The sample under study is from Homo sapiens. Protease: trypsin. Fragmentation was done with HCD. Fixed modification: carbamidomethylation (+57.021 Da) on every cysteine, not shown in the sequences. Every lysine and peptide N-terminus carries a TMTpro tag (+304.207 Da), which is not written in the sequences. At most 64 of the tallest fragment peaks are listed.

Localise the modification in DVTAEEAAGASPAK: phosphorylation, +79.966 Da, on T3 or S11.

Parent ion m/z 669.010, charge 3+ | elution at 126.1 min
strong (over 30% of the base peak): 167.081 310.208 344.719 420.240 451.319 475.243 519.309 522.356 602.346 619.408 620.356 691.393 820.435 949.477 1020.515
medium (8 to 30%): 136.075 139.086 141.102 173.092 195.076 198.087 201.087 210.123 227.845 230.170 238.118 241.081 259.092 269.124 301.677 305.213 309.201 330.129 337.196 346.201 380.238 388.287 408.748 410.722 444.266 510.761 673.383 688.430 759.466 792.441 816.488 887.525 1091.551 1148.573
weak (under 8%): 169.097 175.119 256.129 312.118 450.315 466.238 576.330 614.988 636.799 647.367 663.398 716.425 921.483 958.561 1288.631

The ions b(3) at 620.356, b(4) at 691.393 and b(5) at 820.435 fit S11 and not T3. S11 carries the modification: DVTAEEAAGAS(+79.97)PAK.

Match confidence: firm
Annotated peaks:
b(4) 691.393
b(5) 820.435
y(1) 451.319
y(3) 619.408
y(2) 522.356
b(3) 620.356
b(6) 949.477
y(4)-H3PO4 2+ 344.719
b(7) 1020.515
b(2) 519.309
b(1) 420.240
y(3) 2+ 310.208
b(3)-H2O 602.346
y(6)-H3PO4 816.488
y(4)-H3PO4 688.430
b(8) 1091.551
y(5)-H3PO4 2+ 380.238
internal AE 201.087
internal EE 259.092
y(5)-H3PO4 759.466
y(7)-H3PO4 887.525
y(7)-H3PO4 2+ 444.266
b(9) 1148.573
cleaved tag 305.213
b(4)-H2O 673.383
y(6)-H3PO4 2+ 408.748
internal AEE 330.129
internal EE-H2O 241.081
a(5) 792.441
internal PA-CO 141.102
internal TA 173.092
a(6) 921.483
b(11)-H3PO4 1288.631
y(8)-H3PO4 958.561
a(4) 663.398
internal AEE-H2O 312.118
internal PA 169.097